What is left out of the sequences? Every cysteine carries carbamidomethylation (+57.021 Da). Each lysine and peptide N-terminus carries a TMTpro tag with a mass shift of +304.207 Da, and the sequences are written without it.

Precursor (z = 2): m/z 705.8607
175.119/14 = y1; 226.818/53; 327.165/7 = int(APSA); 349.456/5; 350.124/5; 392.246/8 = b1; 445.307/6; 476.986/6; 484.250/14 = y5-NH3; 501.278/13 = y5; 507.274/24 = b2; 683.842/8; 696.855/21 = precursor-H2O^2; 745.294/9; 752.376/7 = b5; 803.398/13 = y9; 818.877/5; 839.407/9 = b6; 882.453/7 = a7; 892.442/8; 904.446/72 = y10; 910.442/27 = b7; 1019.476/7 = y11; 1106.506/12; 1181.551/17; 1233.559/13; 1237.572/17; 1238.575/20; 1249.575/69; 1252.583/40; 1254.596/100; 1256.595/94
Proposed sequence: SDTGSSAPSAAR
Est. probability: 0.99
Modifications: only the fixed ones | Molecular formula: C50[13C]7H96N16[15N]2O23 | Monoisotopic mass: 1409.7071 Da | Mass error: -0.2 ppm | Share of listed intensity explained: 33% | Bonds covered: 7 of 11 | From protein: Uncharacterized protein (Bd0082, Q6MRJ7)

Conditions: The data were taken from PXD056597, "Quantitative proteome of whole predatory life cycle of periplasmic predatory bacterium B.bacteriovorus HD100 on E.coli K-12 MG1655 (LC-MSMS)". The specimen is from Bdellovibrio bacteriovorus HD100. Sample details: strain: HD100 and K-12 MG1655; material: cell pellet; genotype: wild type; medium: Ca/HEPES buffer. The digestion used trypsin. MS instrument: Orbitrap Fusion Lumos.